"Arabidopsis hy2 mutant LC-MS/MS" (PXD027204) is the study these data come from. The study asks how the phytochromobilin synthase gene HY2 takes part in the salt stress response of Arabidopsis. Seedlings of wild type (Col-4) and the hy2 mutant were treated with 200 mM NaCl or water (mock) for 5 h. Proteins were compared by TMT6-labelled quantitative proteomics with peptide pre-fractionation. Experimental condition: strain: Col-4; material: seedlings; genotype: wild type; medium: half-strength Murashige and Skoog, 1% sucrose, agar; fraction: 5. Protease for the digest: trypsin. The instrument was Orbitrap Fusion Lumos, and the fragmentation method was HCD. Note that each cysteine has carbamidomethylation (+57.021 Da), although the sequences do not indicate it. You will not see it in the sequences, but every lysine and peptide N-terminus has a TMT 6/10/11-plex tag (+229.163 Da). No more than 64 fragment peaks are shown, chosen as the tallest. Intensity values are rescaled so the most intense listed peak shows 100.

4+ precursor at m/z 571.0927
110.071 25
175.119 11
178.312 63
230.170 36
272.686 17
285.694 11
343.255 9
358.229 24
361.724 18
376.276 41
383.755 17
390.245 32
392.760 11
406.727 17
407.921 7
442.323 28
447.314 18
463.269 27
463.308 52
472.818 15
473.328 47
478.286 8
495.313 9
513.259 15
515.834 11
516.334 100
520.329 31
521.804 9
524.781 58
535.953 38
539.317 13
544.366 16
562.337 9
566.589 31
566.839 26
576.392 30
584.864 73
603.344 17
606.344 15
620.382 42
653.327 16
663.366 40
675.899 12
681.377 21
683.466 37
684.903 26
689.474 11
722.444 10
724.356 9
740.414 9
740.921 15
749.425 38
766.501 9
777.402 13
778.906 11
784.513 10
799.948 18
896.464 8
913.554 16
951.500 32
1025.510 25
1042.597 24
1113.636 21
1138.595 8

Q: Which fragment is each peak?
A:
mz,ion
376.276,y1 +K
473.328,y2 +P
472.818,y4^2 +NK
516.334,y5^2 +S
584.864,y6^2 +H
390.245,y6^3
620.382,y7^2 +A
684.903,y8^2 +E
749.425,y9^2 +E
799.948,y10^2 +T
343.255,b1 +I
442.323,b2 +V
683.466,b4 +QL
784.513,b5 +T
913.554,b6 +E
1042.597,b7 +E
1113.636,b8 +A
675.899,y8-H2O^2
740.414,y9-H2O^2
766.501,b5-H2O
566.589,prec-H2O^4
566.839,prec-NH3^4
110.071,imm. H
230.170,whole tag
740.921,y9-H2O^2+i

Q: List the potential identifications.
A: IVQLTEEAHSNKPK
How sure: firm
Further peaks fit a co-eluting peptide: QPPESQELLSK [z=3] - y2 463.308, y3 576.392, b4 681.377, y4 689.474, b6 896.464, b7 1025.510, b8 1138.595